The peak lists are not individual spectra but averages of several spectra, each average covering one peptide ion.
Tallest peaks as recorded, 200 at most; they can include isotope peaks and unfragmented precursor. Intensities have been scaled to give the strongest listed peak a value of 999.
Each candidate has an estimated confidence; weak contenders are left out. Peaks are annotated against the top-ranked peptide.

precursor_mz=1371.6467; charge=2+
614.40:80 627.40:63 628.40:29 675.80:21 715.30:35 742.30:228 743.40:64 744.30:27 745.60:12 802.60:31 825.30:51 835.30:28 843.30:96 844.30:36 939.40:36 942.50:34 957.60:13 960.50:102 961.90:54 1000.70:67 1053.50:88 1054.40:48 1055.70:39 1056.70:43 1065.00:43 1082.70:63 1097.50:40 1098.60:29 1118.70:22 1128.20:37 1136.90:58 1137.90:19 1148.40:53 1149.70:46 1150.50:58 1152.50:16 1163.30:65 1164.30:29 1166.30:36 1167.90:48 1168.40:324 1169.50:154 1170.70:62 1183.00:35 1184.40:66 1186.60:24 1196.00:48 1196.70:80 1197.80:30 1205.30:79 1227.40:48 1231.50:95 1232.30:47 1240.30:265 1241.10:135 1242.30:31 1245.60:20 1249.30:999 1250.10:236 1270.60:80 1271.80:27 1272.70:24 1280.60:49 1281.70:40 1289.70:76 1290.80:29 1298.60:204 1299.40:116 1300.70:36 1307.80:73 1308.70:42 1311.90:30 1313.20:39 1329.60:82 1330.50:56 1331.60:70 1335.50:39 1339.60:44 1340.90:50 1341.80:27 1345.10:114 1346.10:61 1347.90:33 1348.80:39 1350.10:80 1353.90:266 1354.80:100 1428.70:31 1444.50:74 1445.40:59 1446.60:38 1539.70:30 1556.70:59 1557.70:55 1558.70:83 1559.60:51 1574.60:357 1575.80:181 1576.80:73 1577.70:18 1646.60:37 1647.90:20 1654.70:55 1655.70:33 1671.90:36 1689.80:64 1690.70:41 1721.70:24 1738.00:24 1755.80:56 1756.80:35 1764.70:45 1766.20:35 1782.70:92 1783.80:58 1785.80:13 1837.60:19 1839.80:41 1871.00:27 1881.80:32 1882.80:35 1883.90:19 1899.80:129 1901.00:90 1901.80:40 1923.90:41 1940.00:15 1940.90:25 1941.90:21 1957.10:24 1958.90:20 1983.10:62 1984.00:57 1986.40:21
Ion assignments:
mz,ion
614.40,y6+
715.30,y7+
960.50,y10+
1097.50,y11+
1298.60,y13+
1574.60,y15+
1689.80,y16+
1899.80,y18+
1270.60,y24++
742.30,b7+
843.30,b8+
1053.50,b10+
1168.40,b11+
1331.60,b12+
1558.70,b14+
1782.70,b16+
1839.80,b17+
1940.90,b18+
1249.30,b24++
942.50,y10-H2O+
1280.60,y13-H2O+
1556.70,y15-H2O+
1785.80,y17-NH3+
825.30,b8-H2O+
1150.50,b11-H2O+
1764.70,b16-H2O+
743.40,b7+ isotope
844.30,b8+ isotope
1054.40,b10+ isotope
1098.60,y11+ isotope
1169.50,b11+ isotope
1281.70,y13-H2O+ isotope
1299.40,y13+ isotope
1559.60,b14+ isotope
1690.70,y16+ isotope
1783.80,b16+ isotope
1901.00,y18+ isotope
1941.90,b18+ isotope
Possible sequences:
  MAMHGVDTPIDYLNSHGTSTPVGDVK 0.99
Mods: none
Elemental formula: C117H184N32O40S2
Calculated mass: 2741.2789 Da
Matched intensity: 46%
Protein: 3-oxoacyl-[acyl-carrier-protein] synthase 1 (fabB, P0A953)
Residues: 283-308
Residues the ladder does not order: M1-A2, M3-D7, P9-I10, P21-D24, V25-K26

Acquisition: Taxon: Escherichia coli. The fragmentation method was CID. Low-resolution MS/MS; allow 0.5 m/z on fragment masses.